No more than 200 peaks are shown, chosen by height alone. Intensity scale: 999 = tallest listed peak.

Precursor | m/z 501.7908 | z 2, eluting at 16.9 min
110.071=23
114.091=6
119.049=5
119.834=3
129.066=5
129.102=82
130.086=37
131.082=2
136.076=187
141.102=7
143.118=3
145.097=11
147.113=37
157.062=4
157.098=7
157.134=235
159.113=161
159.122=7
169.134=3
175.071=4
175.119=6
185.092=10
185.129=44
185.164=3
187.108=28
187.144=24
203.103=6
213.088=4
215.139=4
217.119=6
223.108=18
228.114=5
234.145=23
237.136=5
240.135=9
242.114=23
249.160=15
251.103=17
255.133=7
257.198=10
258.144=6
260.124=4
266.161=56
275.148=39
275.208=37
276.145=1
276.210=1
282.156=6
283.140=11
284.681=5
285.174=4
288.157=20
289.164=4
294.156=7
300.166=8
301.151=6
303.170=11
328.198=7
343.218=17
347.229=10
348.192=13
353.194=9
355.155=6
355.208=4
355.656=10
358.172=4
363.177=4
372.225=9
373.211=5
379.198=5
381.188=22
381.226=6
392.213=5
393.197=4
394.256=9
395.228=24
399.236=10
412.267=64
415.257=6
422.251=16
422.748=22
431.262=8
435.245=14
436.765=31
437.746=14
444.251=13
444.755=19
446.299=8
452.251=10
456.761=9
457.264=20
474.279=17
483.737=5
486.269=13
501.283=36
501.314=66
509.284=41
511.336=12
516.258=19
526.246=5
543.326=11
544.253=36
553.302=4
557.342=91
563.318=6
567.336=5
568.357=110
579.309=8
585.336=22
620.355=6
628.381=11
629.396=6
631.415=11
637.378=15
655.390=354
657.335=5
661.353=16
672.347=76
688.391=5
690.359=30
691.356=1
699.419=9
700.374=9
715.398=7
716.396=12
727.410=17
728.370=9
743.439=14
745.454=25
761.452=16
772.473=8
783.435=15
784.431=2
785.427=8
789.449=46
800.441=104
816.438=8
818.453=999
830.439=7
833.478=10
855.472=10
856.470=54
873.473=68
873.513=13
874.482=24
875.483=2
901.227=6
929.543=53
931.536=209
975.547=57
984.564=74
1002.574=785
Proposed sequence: ALYSGVHKK
Confidence: very strong, 99%
Modifications: none; Molecular formula: C46H75N13O12; Share of listed intensity explained: 66%; Protein: SAM and SH3 domain-containing protein 1 (SASH1, O94885); Protein positions: 305-313; Species: Homo sapiens
Fragment annotation:
immonium H	110.07
y1-H2O+	129.10
y1-NH3+	130.09
immonium Y	136.08
y1+	147.11
int. GV	157.10
a2+	157.13
b2+	185.13
int. YS-CO	223.11
int. VH	237.14
int. YS	251.10
y2-H2O+	257.20
int. HK	266.16
y2+	275.21
y2+ 13C	276.21
y5++	284.68
int. GVH	294.16
y6++	328.20
b3+	348.19
int. SGVH	381.19
y3-H2O+	394.26
y3+	412.27
int. GVHK	422.25
y8-H2O++	457.26
y4+	511.34
y5+	568.36
y6-H2O+	637.38
y6+	655.39
a7+	700.37
b7+	728.37
y7-H2O+	800.44
y7+	818.45
b8+	856.47
y8+	931.54
prec+	1002.57

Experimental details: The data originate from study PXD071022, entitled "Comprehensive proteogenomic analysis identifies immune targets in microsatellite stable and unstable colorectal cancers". The material is from Homo sapiens. Enzyme field: none; sample not digested. Spectra were acquired on Orbitrap Ascend.